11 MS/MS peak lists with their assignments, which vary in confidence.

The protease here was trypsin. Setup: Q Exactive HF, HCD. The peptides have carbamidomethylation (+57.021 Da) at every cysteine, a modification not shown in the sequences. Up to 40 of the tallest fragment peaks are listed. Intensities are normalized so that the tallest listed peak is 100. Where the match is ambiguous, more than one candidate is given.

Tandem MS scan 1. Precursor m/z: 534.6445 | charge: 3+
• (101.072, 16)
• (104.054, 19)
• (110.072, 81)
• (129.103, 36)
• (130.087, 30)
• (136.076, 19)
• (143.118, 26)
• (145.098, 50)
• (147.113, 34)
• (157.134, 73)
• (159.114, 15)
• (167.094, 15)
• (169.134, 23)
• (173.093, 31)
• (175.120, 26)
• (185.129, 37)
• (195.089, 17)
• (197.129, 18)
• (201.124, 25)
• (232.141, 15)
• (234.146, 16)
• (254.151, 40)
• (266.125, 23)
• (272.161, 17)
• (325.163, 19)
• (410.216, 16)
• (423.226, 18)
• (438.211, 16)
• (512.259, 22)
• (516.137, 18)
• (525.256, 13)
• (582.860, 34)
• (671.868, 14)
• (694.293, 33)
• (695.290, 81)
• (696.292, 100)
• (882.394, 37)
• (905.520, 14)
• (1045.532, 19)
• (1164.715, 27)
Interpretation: TAAGHPVEGGRPLVIK (confidence 0.90)
Mods: none; Theoretical neutral mass: 1600.9049 Da; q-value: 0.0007; Precursor neutral mass: 1600.912 Da; Residues whose order the peaks leave open: T1-A2, A3-H5, P6-V14
Annotated peaks:
• (101.072, 16) ?
• (104.054, 19) ?
• (110.072, 81) H immonium
• (129.103, 36) y1-H2O
• (130.087, 30) y1-NH3
• (136.076, 19) ?
• (143.118, 26) ?
• (145.098, 50) a2
• (147.113, 34) y1
• (157.134, 73) ?
• (159.114, 15) ?
• (167.094, 15) ?
• (169.134, 23) ?
• (173.093, 31) b2
• (175.120, 26) ?
• (185.129, 37) ?
• (195.089, 17) ?
• (197.129, 18) ?
• (201.124, 25) ?
• (232.141, 15) ?
• (234.146, 16) ?
• (254.151, 40) ?
• (266.125, 23) internal-AGH
• (272.161, 17) ?
• (325.163, 19) ?
• (410.216, 16) a5
• (423.226, 18) ?
• (438.211, 16) b5
• (512.259, 22) ?
• (516.137, 18) ?
• (525.256, 13) ?
• (582.860, 34) y11 2+
• (671.868, 14) b14 2+
• (694.293, 33) ?
• (695.290, 81) ?
• (696.292, 100) ?
• (882.394, 37) ?
• (905.520, 14) ?
• (1045.532, 19) ?
• (1164.715, 27) y11

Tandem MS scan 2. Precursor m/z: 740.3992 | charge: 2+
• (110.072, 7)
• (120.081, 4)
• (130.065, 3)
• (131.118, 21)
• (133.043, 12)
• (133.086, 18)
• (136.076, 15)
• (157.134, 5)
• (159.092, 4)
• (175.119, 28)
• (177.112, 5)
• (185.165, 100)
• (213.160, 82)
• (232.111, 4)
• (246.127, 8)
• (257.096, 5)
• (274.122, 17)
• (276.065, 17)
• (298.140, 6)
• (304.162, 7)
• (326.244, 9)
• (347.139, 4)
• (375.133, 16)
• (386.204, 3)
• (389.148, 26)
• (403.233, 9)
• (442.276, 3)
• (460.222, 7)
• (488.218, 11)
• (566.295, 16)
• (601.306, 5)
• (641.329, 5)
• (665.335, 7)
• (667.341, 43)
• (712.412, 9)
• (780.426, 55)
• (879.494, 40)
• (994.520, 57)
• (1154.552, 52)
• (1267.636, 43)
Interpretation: LVLCDVLTYVER (confidence 0.99)
Mods: only the fixed ones; Theoretical neutral mass: 1478.7803 Da; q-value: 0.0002; Precursor neutral mass: 1478.784 Da; Residues whose order the peaks leave open: L1-V2
Annotated peaks:
• (110.072, 7) ?
• (120.081, 4) ?
• (130.065, 3) ?
• (131.118, 21) ?
• (133.043, 12) C(cam) immonium
• (133.086, 18) ?
• (136.076, 15) Y immonium
• (157.134, 5) ?
• (159.092, 4) ?
• (175.119, 28) y1
• (177.112, 5) ?
• (185.165, 100) a2
• (213.160, 82) b2
• (232.111, 4) ?
• (246.127, 8) internal-LC-CO
• (257.096, 5) ?
• (274.122, 17) internal-LC
• (276.065, 17) internal-CD
• (298.140, 6) ?
• (304.162, 7) y2
• (326.244, 9) b3
• (347.139, 4) ?
• (375.133, 16) internal-CDV
• (386.204, 3) y3-NH3
• (389.148, 26) internal-LCD
• (403.233, 9) y3
• (442.276, 3) ?
• (460.222, 7) ?
• (488.218, 11) internal-VLCD
• (566.295, 16) y4
• (601.306, 5) b5
• (641.329, 5) ?
• (665.335, 7) ?
• (667.341, 43) y5
• (712.412, 9) ?
• (780.426, 55) y6
• (879.494, 40) y7
• (994.520, 57) y8
• (1154.552, 52) y9
• (1267.636, 43) y10

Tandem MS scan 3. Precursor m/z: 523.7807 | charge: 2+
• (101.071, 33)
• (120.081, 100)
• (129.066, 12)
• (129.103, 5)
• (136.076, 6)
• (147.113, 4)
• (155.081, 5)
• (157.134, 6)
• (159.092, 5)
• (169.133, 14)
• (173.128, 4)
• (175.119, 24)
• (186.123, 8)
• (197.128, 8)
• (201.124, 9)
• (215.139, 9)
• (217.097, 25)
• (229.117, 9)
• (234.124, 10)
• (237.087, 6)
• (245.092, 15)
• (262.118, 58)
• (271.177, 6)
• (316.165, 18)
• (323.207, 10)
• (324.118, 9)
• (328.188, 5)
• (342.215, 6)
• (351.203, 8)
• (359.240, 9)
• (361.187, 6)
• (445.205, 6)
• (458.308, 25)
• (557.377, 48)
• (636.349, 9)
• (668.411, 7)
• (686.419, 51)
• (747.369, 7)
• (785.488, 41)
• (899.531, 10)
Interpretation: LSVWELDGK (confidence 0.90)
Mods: none; Theoretical neutral mass: 1045.5444 Da; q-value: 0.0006; Precursor neutral mass: 1045.547 Da; Residues whose order the peaks leave open: L1-S2, W4-G8
Annotated peaks:
• (101.071, 33) ?
• (120.081, 100) ?
• (129.066, 12) ?
• (129.103, 5) y1-H2O
• (136.076, 6) ?
• (147.113, 4) y1
• (155.081, 5) ?
• (157.134, 6) ?
• (159.092, 5) W immonium
• (169.133, 14) ?
• (173.128, 4) a2
• (175.119, 24) ?
• (186.123, 8) y2-H2O
• (197.128, 8) ?
• (201.124, 9) b2
• (215.139, 9) ?
• (217.097, 25) ?
• (229.117, 9) ?
• (234.124, 10) ?
• (237.087, 6) ?
• (245.092, 15) ?
• (262.118, 58) ?
• (271.177, 6) ?
• (316.165, 18) ?
• (323.207, 10) ?
• (324.118, 9) ?
• (328.188, 5) ?
• (342.215, 6) ?
• (351.203, 8) ?
• (359.240, 9) ?
• (361.187, 6) ?
• (445.205, 6) ?
• (458.308, 25) ?
• (557.377, 48) ?
• (636.349, 9) ?
• (668.411, 7) ?
• (686.419, 51) ?
• (747.369, 7) y6
• (785.488, 41) ?
• (899.531, 10) ?

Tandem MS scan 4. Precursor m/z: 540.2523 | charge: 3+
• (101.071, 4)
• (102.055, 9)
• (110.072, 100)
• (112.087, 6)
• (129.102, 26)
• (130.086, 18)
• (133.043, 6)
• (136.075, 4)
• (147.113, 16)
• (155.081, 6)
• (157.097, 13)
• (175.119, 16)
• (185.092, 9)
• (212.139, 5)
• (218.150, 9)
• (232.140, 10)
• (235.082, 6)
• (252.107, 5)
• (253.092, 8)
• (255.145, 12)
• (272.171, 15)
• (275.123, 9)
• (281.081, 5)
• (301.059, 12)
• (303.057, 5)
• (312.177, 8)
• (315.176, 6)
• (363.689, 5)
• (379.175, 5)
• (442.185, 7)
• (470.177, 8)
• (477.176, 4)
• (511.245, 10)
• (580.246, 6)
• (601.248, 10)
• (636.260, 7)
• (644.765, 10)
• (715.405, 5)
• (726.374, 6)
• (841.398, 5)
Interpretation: SPENHNVDHEEIAK (confidence 0.99)
Mods: none; Theoretical neutral mass: 1617.7383 Da; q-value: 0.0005; Precursor neutral mass: 1617.735 Da; Residues whose order the peaks leave open: E3-V7, H9-E10
Annotated peaks:
• (101.071, 4) ?
• (102.055, 9) E immonium
• (110.072, 100) H immonium
• (112.087, 6) ?
• (129.102, 26) y1-H2O
• (130.086, 18) y1-NH3
• (133.043, 6) ?
• (136.075, 4) ?
• (147.113, 16) y1
• (155.081, 6) ?
• (157.097, 13) a2
• (175.119, 16) ?
• (185.092, 9) b2
• (212.139, 5) ?
• (218.150, 9) y2
• (232.140, 10) ?
• (235.082, 6) ?
• (252.107, 5) internal-NH
• (253.092, 8) internal-DH
• (255.145, 12) ?
• (272.171, 15) ?
• (275.123, 9) ?
• (281.081, 5) ?
• (301.059, 12) ?
• (303.057, 5) ?
• (312.177, 8) ?
• (315.176, 6) ?
• (363.689, 5) y6 2+
• (379.175, 5) ?
• (442.185, 7) ?
• (470.177, 8) ?
• (477.176, 4) ?
• (511.245, 10) y13 3+
• (580.246, 6) b10 2+
• (601.248, 10) ?
• (636.260, 7) b11-NH3 2+
• (644.765, 10) b11 2+
• (715.405, 5) ?
• (726.374, 6) y6
• (841.398, 5) y7

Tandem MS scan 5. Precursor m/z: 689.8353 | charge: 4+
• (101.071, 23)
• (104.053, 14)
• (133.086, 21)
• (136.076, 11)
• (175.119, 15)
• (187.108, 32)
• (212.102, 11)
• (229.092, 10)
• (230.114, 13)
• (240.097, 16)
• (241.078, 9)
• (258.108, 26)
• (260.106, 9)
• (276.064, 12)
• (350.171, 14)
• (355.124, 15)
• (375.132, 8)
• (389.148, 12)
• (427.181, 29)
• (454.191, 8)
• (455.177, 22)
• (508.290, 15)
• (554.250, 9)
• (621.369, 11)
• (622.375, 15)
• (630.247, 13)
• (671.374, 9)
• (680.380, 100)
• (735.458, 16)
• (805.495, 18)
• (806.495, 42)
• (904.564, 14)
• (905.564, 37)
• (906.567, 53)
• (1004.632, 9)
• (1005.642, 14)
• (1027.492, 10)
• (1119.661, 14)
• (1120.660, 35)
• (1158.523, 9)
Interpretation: NNTANDLQLMQEILMTFQHETHK (confidence 0.60) or something else (confidence 0.40)
Precursor neutral mass: 2755.312 Da
Annotated peaks:
• (101.071, 23) Q immonium
• (104.053, 14) M immonium
• (133.086, 21) ?
• (136.076, 11) ?
• (175.119, 15) ?
• (187.108, 32) ?
• (212.102, 11) ?
• (229.092, 10) b2
• (230.114, 13) ?
• (240.097, 16) ?
• (241.078, 9) ?
• (258.108, 26) ?
• (260.106, 9) ?
• (276.064, 12) ?
• (350.171, 14) ?
• (355.124, 15) ?
• (375.132, 8) ?
• (389.148, 12) ?
• (427.181, 29) ?
• (454.191, 8) ?
• (455.177, 22) ?
• (508.290, 15) ?
• (554.250, 9) ?
• (621.369, 11) ?
• (622.375, 15) ?
• (630.247, 13) b6
• (671.374, 9) ?
• (680.380, 100) ?
• (735.458, 16) ?
• (805.495, 18) ?
• (806.495, 42) ?
• (904.564, 14) ?
• (905.564, 37) ?
• (906.567, 53) ?
• (1004.632, 9) ?
• (1005.642, 14) ?
• (1027.492, 10) y8
• (1119.661, 14) ?
• (1120.660, 35) ?
• (1158.523, 9) y9

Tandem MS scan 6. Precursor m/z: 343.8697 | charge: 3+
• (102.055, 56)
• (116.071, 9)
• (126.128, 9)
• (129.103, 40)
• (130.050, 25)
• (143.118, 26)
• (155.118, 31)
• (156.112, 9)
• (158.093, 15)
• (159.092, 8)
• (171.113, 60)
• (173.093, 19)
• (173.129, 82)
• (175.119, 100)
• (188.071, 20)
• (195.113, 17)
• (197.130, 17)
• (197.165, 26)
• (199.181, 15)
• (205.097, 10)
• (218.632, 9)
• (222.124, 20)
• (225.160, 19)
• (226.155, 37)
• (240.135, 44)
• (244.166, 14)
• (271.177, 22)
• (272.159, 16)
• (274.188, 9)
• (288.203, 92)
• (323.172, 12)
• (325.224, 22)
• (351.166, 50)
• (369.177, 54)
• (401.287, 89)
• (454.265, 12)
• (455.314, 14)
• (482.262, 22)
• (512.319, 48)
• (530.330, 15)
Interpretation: EKELELIR (confidence 0.99)
Mods: none; Theoretical neutral mass: 1028.5866 Da; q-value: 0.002; Precursor neutral mass: 1028.587 Da; Residues whose order the peaks leave open: E1-L4
Annotated peaks:
• (102.055, 56) a1
• (116.071, 9) ?
• (126.128, 9) ?
• (129.103, 40) ?
• (130.050, 25) ?
• (143.118, 26) ?
• (155.118, 31) ?
• (156.112, 9) ?
• (158.093, 15) y1-NH3
• (159.092, 8) ?
• (171.113, 60) ?
• (173.093, 19) ?
• (173.129, 82) ?
• (175.119, 100) y1
• (188.071, 20) ?
• (195.113, 17) ?
• (197.130, 17) ?
• (197.165, 26) ?
• (199.181, 15) ?
• (205.097, 10) ?
• (218.632, 9) ?
• (222.124, 20) ?
• (225.160, 19) ?
• (226.155, 37) ?
• (240.135, 44) b2-H2O
• (244.166, 14) ?
• (271.177, 22) y2-NH3
• (272.159, 16) ?
• (274.188, 9) ?
• (288.203, 92) y2
• (323.172, 12) ?
• (325.224, 22) ?
• (351.166, 50) ?
• (369.177, 54) b3-H2O
• (401.287, 89) y3
• (454.265, 12) ?
• (455.314, 14) ?
• (482.262, 22) b4-H2O
• (512.319, 48) y4-H2O
• (530.330, 15) y4

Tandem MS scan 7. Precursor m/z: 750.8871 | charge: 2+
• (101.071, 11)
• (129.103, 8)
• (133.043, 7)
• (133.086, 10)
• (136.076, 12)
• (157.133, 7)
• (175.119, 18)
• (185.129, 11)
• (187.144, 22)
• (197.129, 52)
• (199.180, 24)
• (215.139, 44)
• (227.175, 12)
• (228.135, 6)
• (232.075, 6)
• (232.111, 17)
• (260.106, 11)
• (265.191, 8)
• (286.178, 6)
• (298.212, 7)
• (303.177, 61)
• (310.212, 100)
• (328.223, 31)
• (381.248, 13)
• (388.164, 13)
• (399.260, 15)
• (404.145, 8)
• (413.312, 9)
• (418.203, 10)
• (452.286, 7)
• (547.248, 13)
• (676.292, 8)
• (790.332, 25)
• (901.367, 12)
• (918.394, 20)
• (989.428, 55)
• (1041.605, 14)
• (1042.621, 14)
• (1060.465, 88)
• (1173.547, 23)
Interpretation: ITLIAAQNEEDGAR (confidence 0.99)
Mods: none; Theoretical neutral mass: 1499.7580 Da; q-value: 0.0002; Precursor neutral mass: 1499.760 Da; Residues whose order the peaks leave open: I1-T2, G12-A13
Annotated peaks:
• (101.071, 11) Q immonium
• (129.103, 8) ?
• (133.043, 7) ?
• (133.086, 10) ?
• (136.076, 12) ?
• (157.133, 7) internal-IA-CO
• (175.119, 18) y1
• (185.129, 11) internal-IA
• (187.144, 22) a2
• (197.129, 52) b2-H2O
• (199.180, 24) internal-LI-CO
• (215.139, 44) b2
• (227.175, 12) internal-LI
• (228.135, 6) ?
• (232.075, 6) ?
• (232.111, 17) ?
• (260.106, 11) ?
• (265.191, 8) ?
• (286.178, 6) ?
• (298.212, 7) internal-LIA
• (303.177, 61) y3
• (310.212, 100) b3-H2O
• (328.223, 31) b3
• (381.248, 13) ?
• (388.164, 13) ?
• (399.260, 15) internal-TLIA
• (404.145, 8) ?
• (413.312, 9) ?
• (418.203, 10) y4
• (452.286, 7) ?
• (547.248, 13) y5
• (676.292, 8) y6
• (790.332, 25) y7
• (901.367, 12) y8-NH3
• (918.394, 20) y8
• (989.428, 55) y9
• (1041.605, 14) ?
• (1042.621, 14) ?
• (1060.465, 88) y10
• (1173.547, 23) y11

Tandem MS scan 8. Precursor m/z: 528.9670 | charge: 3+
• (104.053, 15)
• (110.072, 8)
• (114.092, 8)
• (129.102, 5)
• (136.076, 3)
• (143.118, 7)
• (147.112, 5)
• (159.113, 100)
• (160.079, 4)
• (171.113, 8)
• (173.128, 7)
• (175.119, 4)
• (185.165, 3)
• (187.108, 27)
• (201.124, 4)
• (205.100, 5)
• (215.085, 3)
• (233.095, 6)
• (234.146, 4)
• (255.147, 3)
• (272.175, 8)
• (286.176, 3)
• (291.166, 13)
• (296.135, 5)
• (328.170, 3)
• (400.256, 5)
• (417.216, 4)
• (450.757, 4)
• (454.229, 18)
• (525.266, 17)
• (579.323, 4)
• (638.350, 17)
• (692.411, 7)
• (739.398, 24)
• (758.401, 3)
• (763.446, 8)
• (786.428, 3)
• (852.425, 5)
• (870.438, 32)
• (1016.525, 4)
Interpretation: VAVLSVTEGEDKPLK (confidence 0.90)
Mods: none; Theoretical neutral mass: 1583.8770 Da; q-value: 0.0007; Precursor neutral mass: 1583.879 Da; Residues whose order the peaks leave open: V1-A2, V3-V6, T7-E8, G9-L14
Annotated peaks:
• (104.053, 15) ?
• (110.072, 8) ?
• (114.092, 8) ?
• (129.102, 5) y1-H2O
• (136.076, 3) ?
• (143.118, 7) a2
• (147.112, 5) y1
• (159.113, 100) ?
• (160.079, 4) ?
• (171.113, 8) b2
• (173.128, 7) ?
• (175.119, 4) ?
• (185.165, 3) ?
• (187.108, 27) ?
• (201.124, 4) ?
• (205.100, 5) ?
• (215.085, 3) ?
• (233.095, 6) ?
• (234.146, 4) ?
• (255.147, 3) ?
• (272.175, 8) ?
• (286.176, 3) ?
• (291.166, 13) ?
• (296.135, 5) ?
• (328.170, 3) ?
• (400.256, 5) ?
• (417.216, 4) ?
• (450.757, 4) ?
• (454.229, 18) ?
• (525.266, 17) ?
• (579.323, 4) ?
• (638.350, 17) ?
• (692.411, 7) ?
• (739.398, 24) ?
• (758.401, 3) ?
• (763.446, 8) ?
• (786.428, 3) y7
• (852.425, 5) ?
• (870.438, 32) ?
• (1016.525, 4) y9

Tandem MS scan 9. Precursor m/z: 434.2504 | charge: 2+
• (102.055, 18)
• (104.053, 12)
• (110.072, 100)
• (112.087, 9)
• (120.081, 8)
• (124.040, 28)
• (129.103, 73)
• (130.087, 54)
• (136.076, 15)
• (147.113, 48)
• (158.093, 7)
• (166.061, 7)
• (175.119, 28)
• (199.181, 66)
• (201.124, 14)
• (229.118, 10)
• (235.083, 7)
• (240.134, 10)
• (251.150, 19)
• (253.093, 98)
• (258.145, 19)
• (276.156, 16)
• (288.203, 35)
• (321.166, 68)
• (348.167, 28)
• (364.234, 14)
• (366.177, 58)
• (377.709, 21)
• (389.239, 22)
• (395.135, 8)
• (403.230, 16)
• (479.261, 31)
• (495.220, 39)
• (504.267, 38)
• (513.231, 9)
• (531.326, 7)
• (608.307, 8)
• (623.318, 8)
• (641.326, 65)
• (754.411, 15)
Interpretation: LLHDIEK (confidence 0.99)
Mods: none; Theoretical neutral mass: 866.4862 Da; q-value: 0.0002; Precursor neutral mass: 866.486 Da; Residues whose order the peaks leave open: none
Annotated peaks:
• (102.055, 18) E immonium
• (104.053, 12) ?
• (110.072, 100) H immonium
• (112.087, 9) ?
• (120.081, 8) ?
• (124.040, 28) ?
• (129.103, 73) y1-H2O
• (130.087, 54) y1-NH3
• (136.076, 15) ?
• (147.113, 48) y1
• (158.093, 7) ?
• (166.061, 7) ?
• (175.119, 28) ?
• (199.181, 66) a2
• (201.124, 14) internal-DI-CO
• (229.118, 10) internal-DI
• (235.083, 7) ?
• (240.134, 10) b4 2+
• (251.150, 19) internal-LH
• (253.093, 98) internal-HD
• (258.145, 19) y2-H2O
• (276.156, 16) y2
• (288.203, 35) ?
• (321.166, 68) y5 2+
• (348.167, 28) ?
• (364.234, 14) b3
• (366.177, 58) internal-LHD
• (377.709, 21) y6 2+
• (389.239, 22) y3
• (395.135, 8) ?
• (403.230, 16) ?
• (479.261, 31) b4
• (495.220, 39) internal-HDIE
• (504.267, 38) y4
• (513.231, 9) ?
• (531.326, 7) ?
• (608.307, 8) ?
• (623.318, 8) y5-H2O
• (641.326, 65) y5
• (754.411, 15) y6

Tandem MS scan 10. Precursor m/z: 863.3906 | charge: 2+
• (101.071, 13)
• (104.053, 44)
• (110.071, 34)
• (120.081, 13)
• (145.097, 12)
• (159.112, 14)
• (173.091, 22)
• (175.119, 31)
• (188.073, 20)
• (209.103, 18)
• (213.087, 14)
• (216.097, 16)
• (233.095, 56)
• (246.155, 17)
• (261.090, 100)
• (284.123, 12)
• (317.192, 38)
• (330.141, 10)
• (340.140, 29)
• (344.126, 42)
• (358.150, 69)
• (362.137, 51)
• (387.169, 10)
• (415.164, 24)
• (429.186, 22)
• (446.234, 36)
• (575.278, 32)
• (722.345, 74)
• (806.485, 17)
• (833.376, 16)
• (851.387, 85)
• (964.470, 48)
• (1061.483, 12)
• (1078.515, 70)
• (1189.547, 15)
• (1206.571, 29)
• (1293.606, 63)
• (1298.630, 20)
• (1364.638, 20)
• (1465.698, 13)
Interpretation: METASQNLEFEEAAR (confidence 0.99)
Mods: none; Theoretical neutral mass: 1724.7676 Da; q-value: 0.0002; Precursor neutral mass: 1724.767 Da; Residues whose order the peaks leave open: M1-E2
Annotated peaks:
• (101.071, 13) Q immonium
• (104.053, 44) M immonium
• (110.071, 34) ?
• (120.081, 13) F immonium
• (145.097, 12) internal-TA-CO
• (159.112, 14) ?
• (173.091, 22) internal-TA
• (175.119, 31) y1
• (188.073, 20) ?
• (209.103, 18) ?
• (213.087, 14) ?
• (216.097, 16) internal-SQ
• (233.095, 56) a2
• (246.155, 17) y2
• (261.090, 100) b2
• (284.123, 12) ?
• (317.192, 38) y3
• (330.141, 10) internal-SQN
• (340.140, 29) ?
• (344.126, 42) b3-H2O
• (358.150, 69) ?
• (362.137, 51) b3
• (387.169, 10) ?
• (415.164, 24) b4-H2O
• (429.186, 22) ?
• (446.234, 36) y4
• (575.278, 32) y5
• (722.345, 74) y6
• (806.485, 17) ?
• (833.376, 16) y7-H2O
• (851.387, 85) y7
• (964.470, 48) y8
• (1061.483, 12) y9-NH3
• (1078.515, 70) y9
• (1189.547, 15) y10-NH3
• (1206.571, 29) y10
• (1293.606, 63) y11
• (1298.630, 20) ?
• (1364.638, 20) y12
• (1465.698, 13) y13

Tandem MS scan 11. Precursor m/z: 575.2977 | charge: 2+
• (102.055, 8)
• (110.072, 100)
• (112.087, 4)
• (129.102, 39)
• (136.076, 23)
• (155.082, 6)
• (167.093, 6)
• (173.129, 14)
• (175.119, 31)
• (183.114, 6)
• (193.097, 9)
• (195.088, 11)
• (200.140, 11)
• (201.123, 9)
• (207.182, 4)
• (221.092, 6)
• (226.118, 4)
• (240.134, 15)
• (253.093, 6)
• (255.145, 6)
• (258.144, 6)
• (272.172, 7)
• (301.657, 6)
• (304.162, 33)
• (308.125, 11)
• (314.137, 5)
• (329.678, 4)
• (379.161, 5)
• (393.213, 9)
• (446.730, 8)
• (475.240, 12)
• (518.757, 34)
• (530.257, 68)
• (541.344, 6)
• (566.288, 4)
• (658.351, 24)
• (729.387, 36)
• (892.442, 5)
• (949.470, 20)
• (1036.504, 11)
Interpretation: LSGYAKPEER (confidence 0.99)
Mods: none; Theoretical neutral mass: 1148.5826 Da; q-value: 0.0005; Precursor neutral mass: 1148.581 Da; Residues whose order the peaks leave open: P7-E8
Annotated peaks:
• (102.055, 8) E immonium
• (110.072, 100) ?
• (112.087, 4) R-NH3 immonium
• (129.102, 39) ?
• (136.076, 23) Y immonium
• (155.082, 6) ?
• (167.093, 6) ?
• (173.129, 14) a2
• (175.119, 31) y1
• (183.114, 6) b2-H2O
• (193.097, 9) internal-GY-CO
• (195.088, 11) ?
• (200.140, 11) internal-AK
• (201.123, 9) b2
• (207.182, 4) ?
• (221.092, 6) internal-GY
• (226.118, 4) ?
• (240.134, 15) b3-H2O
• (253.093, 6) ?
• (255.145, 6) ?
• (258.144, 6) b3
• (272.172, 7) ?
• (301.657, 6) ?
• (304.162, 33) y2
• (308.125, 11) internal-SGY
• (314.137, 5) ?
• (329.678, 4) y5 2+
• (379.161, 5) internal-SGYA
• (393.213, 9) ?
• (446.730, 8) y7 2+
• (475.240, 12) y8 2+
• (518.757, 34) y9 2+
• (530.257, 68) y4
• (541.344, 6) ?
• (566.288, 4) parent-H2O 2+
• (658.351, 24) y5
• (729.387, 36) y6
• (892.442, 5) ?
• (949.470, 20) y8
• (1036.504, 11) y9